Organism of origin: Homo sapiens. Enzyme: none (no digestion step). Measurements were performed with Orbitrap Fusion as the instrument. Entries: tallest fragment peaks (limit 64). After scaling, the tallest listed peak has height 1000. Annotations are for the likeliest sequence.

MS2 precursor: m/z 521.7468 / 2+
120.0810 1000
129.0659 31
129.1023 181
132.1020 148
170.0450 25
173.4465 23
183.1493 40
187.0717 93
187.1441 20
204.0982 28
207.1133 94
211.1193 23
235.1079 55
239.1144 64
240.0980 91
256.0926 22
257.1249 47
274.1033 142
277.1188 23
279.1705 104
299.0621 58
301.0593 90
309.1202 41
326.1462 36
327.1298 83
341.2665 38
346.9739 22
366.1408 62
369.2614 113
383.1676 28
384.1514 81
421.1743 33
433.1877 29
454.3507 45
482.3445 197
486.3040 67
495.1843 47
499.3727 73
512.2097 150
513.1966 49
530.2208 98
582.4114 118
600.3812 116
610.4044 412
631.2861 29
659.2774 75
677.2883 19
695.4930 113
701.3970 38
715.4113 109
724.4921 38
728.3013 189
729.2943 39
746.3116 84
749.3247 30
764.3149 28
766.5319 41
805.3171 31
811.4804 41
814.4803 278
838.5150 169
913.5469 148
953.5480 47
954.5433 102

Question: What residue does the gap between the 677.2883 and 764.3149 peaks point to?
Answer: The spacing of 87.0266 matches serine (S), whose residue mass is 87.0320.

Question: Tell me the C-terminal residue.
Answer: It is leucine or isoleucine (L/I).

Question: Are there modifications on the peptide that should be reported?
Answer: Modifications to report: none.

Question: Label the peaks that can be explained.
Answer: y1+ +L = 132.1020, y2+ +F = 279.1705, b2+ +QQ = 257.1249, b5+ +SGE = 530.2208, b6+ +F = 677.2883, b7+ +S = 764.3149, b2-H2O+ = 239.1144, b2-NH3+ = 240.0980, b3-H2O+ = 326.1462, b3-NH3+ = 327.1298, b4-H2O+ = 383.1676, b4-NH3+ = 384.1514, b5-H2O+ = 512.2097, b5-NH3+ = 513.1966, b6-H2O+ = 659.2774, b7-H2O+ = 746.3116, int SGE-H2O = 256.0926, int SGE = 274.1033, int SGEF = 421.1743, imm(F) = 120.0810

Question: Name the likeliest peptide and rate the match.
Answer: QQSGEFSFL (99%)

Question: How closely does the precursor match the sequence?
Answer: Calculated m/z: 521.7456; error: +2.2 ppm.